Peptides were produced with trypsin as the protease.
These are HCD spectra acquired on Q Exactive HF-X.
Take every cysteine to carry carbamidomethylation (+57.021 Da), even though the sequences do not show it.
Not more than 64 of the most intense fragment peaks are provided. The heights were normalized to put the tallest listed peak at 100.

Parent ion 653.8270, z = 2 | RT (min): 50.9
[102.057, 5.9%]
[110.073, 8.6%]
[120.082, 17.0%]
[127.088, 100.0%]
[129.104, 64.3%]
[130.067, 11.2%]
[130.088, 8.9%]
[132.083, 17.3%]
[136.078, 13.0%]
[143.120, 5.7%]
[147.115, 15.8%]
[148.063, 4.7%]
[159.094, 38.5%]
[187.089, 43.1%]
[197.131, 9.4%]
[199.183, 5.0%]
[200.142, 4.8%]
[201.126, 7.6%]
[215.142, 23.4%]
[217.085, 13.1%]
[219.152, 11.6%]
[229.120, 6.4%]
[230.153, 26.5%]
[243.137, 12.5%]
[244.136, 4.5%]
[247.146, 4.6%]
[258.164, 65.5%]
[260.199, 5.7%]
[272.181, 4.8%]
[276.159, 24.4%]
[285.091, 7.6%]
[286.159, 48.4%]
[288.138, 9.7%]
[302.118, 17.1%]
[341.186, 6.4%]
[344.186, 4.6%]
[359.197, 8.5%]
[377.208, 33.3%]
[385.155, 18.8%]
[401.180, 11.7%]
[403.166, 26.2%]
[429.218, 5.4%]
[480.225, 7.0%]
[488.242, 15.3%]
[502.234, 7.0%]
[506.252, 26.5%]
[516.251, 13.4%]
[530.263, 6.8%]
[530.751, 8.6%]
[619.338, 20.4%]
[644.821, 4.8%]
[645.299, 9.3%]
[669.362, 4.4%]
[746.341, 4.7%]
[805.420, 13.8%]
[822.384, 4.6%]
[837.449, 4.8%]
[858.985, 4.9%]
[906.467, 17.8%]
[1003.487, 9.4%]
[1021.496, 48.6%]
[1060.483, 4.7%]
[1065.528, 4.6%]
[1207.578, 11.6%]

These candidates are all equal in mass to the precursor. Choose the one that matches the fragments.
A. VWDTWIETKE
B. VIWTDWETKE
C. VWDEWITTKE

Answer: A, VWDTWIETKE. Match counts for b and y ions: 11 for A, 5 for B and 8 for C.

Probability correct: 0.99
Annotated peaks: 148.063 = y1, 276.159 = y2, 377.208 = y3, 506.252 = y4, 619.338 = y5, 805.420 = y6, 906.467 = y7, 1021.496 = y8, 1207.578 = y9, 286.159 = b2, 502.234 = b4, 359.197 = y3-H2O, 488.242 = y4-H2O, 1003.487 = y8-H2O, 258.164 = a2, 644.821 = p-H2O++, 215.142 = internal-IE-CO, 217.085 = internal-DT, 230.153 = internal-TK, 243.137 = internal-IE, 288.138 = internal-TW, 302.118 = internal-WD, 344.186 = internal-IET, 385.155 = internal-WDT-H2O, 403.166 = internal-WDT, 429.218 = internal-WIE, 516.251 = internal-DTWI, 102.057 = imm(E), 159.094 = imm(W)